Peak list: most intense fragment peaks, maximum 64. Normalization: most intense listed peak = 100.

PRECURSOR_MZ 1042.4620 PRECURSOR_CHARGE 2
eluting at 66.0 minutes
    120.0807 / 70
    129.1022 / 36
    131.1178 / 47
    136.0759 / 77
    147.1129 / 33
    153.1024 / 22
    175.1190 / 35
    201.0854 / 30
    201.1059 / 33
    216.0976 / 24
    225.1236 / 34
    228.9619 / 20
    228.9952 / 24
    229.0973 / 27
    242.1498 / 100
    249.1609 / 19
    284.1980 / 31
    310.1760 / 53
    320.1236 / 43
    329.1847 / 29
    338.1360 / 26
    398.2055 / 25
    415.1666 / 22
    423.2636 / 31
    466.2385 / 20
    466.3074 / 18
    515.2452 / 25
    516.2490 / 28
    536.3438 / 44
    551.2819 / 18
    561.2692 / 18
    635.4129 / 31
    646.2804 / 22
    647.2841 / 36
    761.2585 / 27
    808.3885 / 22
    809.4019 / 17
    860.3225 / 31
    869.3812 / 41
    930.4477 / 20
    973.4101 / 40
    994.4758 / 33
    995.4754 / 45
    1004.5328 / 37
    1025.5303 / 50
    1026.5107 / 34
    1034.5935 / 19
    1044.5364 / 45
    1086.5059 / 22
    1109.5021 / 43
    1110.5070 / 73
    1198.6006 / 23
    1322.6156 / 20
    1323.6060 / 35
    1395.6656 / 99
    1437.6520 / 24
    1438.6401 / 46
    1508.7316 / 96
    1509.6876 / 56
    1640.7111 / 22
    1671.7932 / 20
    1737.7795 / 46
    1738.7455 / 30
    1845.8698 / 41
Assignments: immonium Y at 136.08, immonium F at 120.08, y8 at 1109.50, b6 at 647.28, y1 at 175.12, y7 at 994.48, b2 at 201.09, y11 at 1437.65, y6 at 808.39, y10 at 1322.62, y3 at 466.24
Likeliest peptide: EAFPMADNVDWNEVYQR (near certain, 99%)
Chemical formula: C92H130N24O30S
Bond coverage: 8 of 16
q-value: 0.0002
Order not fixed by the main ion series: E1-A2, F3-A6, N8-V9, N12-V14, Y15-Q16

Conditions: Recorded for this sample: organism: Metallosphaera javensis; material: whole cells; treatment: none (host monoculture). Protease used: trypsin. MS/MS on Orbitrap Exploris 480, fragmentation by HCD.